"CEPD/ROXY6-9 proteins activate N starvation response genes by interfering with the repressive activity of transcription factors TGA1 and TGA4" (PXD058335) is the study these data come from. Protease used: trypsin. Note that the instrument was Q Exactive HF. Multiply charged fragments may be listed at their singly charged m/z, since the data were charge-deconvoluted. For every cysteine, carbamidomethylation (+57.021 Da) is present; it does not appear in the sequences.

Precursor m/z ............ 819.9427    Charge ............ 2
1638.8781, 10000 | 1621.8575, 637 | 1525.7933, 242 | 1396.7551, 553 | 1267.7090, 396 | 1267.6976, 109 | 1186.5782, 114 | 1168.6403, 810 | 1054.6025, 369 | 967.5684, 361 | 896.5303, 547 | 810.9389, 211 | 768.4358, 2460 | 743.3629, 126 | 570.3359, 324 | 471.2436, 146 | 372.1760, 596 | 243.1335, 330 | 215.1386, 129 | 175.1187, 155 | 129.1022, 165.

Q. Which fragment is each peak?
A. 175.1187 (y1), 215.1386 (a2), 243.1335 (b2), 372.1760 (b3), 471.2436 (b4), 570.3359 (y5), 743.3629 (b7), 768.4358 (y7), 810.9389 (p-H2O^2), 896.5303 (y8), 967.5684 (y9), 1054.6025 (y10), 1168.6403 (y11), 1267.7090 (y12), 1396.7551 (y13), 1525.7933 (y14), 1638.8781 (p)

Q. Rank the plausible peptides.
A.
1. LEEVNSAKPTPALNR (99%)

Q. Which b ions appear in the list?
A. b2, b3, b4 and b7.

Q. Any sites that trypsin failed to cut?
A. No, none.

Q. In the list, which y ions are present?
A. y1, y5, y7, y8, y9, y10, y11, y12, y13 and y14.

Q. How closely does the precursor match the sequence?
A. Calculated m/z: 819.9441; error: -1.7 ppm.